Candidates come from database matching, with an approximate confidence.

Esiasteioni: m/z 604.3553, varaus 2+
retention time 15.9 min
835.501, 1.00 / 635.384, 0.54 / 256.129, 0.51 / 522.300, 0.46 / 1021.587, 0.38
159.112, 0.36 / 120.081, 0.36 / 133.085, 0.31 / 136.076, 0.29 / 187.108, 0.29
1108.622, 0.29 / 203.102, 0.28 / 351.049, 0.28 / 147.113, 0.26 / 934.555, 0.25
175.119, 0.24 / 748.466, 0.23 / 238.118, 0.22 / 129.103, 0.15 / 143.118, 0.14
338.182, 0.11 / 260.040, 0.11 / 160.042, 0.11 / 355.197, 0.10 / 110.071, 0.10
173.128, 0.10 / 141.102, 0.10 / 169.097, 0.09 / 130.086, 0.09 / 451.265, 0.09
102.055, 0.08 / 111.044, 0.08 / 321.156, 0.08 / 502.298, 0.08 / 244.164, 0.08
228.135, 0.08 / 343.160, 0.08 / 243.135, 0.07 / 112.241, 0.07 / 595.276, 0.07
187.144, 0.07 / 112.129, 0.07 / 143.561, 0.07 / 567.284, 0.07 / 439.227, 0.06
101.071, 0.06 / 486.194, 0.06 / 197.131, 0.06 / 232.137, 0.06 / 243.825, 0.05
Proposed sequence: VSSVSLIAIYR
P(correct): 0.99
Modifications: none; Elemental formula: C55H94N14O16; Calculated mass: 1206.6972 Da; Intensity explained: 59%; Backbone bonds with an ion: 10 of 10; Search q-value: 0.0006; Protein: Small ribosomal subunit protein uS12 (rps23, Q55A19); Position in protein: 125-135; Organism: Dictyostelium discoideum; Neutral mass: 1206.696 Da; Order taken from the database: none
Labelled peaks:
835.501, 1.00 [y7] / 635.384, 0.54 [y5] / 256.129, 0.51 [b3-H2O] / 522.300, 0.46 [y4] / 1021.587, 0.38 [y9]
159.112, 0.36 [a2] / 120.081, 0.36 [unassigned] / 133.085, 0.31 [unassigned] / 136.076, 0.29 [immonium Y] / 187.108, 0.29 [b2]
1108.622, 0.29 [y10] / 203.102, 0.28 [unassigned] / 351.049, 0.28 [unassigned] / 147.113, 0.26 [unassigned] / 934.555, 0.25 [y8]
175.119, 0.24 [y1] / 748.466, 0.23 [y6] / 238.118, 0.22 [unassigned] / 129.103, 0.15 [unassigned] / 143.118, 0.14 [unassigned]
338.182, 0.11 [y2] / 260.040, 0.11 [unassigned] / 160.042, 0.11 [unassigned] / 355.197, 0.10 [b4-H2O] / 110.071, 0.10 [unassigned]
173.128, 0.10 [unassigned] / 141.102, 0.10 [unassigned] / 169.097, 0.09 [b2-H2O] / 130.086, 0.09 [unassigned] / 451.265, 0.09 [y3]
102.055, 0.08 [unassigned] / 111.044, 0.08 [unassigned] / 321.156, 0.08 [y2-NH3] / 502.298, 0.08 [y9-H2O²⁺] / 244.164, 0.08 [unassigned]
228.135, 0.08 [unassigned] / 343.160, 0.08 [unassigned] / 243.135, 0.07 [unassigned] / 112.241, 0.07 [unassigned] / 595.276, 0.07 [unassigned]
187.144, 0.07 [unassigned] / 112.129, 0.07 [unassigned] / 143.561, 0.07 [unassigned] / 567.284, 0.07 [unassigned] / 439.227, 0.06 [unassigned]
101.071, 0.06 [unassigned] / 486.194, 0.06 [unassigned] / 197.131, 0.06 [unassigned] / 232.137, 0.06 [unassigned] / 243.825, 0.05 [unassigned]

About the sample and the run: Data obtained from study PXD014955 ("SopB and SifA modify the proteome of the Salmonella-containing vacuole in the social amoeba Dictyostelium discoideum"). Species listed for the study: Dictyostelium discoideum and Salmonella enterica subsp. enterica serovar Typhimurium str. 14028S. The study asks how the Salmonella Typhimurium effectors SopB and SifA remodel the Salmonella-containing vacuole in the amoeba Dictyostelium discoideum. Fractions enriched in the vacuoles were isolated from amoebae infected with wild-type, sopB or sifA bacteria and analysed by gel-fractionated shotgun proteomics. Sample conditions: fraction: gel slice 1. Digestion was done with trypsin. How were the spectra acquired? On Q Exactive, using HCD.